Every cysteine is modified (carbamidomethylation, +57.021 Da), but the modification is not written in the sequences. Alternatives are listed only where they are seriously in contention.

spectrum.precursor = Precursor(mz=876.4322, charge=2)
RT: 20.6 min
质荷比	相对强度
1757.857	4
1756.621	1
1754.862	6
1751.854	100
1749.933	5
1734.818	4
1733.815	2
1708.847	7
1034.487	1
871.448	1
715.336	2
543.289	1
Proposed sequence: (carb)-LRTEGDGVYTLNNEK
P(correct): 35%
Other possibilities: none in contention
Neutral mass: 1750.850 Da
Peak annotations:
m/z 543.289: b4
m/z 715.336: b6
m/z 1034.487: b9
m/z 1751.854: precursor

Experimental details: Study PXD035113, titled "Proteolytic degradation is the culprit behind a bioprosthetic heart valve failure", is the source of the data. This one is from Homo sapiens. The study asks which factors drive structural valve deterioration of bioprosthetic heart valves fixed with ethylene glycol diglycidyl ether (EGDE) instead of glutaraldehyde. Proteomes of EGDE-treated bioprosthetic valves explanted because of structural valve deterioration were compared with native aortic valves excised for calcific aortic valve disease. Enzymatic digestion was performed using trypsin. Spectrometer: maXis.